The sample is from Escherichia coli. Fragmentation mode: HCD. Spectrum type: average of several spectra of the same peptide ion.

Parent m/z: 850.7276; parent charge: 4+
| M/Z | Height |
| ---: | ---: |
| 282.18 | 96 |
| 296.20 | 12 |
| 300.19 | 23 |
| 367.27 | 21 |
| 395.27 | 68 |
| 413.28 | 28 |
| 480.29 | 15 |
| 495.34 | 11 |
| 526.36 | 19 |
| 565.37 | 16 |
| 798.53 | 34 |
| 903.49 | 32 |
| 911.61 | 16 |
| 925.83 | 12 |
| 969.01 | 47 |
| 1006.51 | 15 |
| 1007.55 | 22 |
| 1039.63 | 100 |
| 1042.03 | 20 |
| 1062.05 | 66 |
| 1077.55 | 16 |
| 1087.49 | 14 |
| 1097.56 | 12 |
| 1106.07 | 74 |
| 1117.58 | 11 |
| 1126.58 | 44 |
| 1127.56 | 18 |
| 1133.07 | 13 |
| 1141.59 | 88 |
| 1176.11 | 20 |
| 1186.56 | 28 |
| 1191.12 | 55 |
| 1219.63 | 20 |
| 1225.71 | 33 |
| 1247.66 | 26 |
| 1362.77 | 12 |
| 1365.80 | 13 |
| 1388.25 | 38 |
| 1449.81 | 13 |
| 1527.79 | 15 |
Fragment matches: y4 480.29, y13 1527.79, y18^2 1006.51, y19^2 1042.03, y20^2 1077.55, y21^2 1106.07, y22^2 1141.59, y23^2 1191.12, y24^2 1247.66, y27^2 1388.25, y27^3 925.83, b3 300.19, b4 413.28, b5 526.36, y21-17^2 1097.56, y22-17^2 1133.07, b3-18 282.18, b4-18 395.27, internal PALLVA 565.37
Plausible peptides:
* VLSLLVPALLVAGAANAAEVYNKDGNKLDLYGK: probable, 90%
PTMs: none | Elemental formula: C155H255N39O46 | Share of listed intensity explained: 52% | Bond coverage: 13 of 32 | Protein match: Outer membrane porin C (ompC, P06996) | Protein's organism: Escherichia coli | Residues the ladder does not order: V1-S3, P7-L9, N16-V20, Y21-D29, L30-K33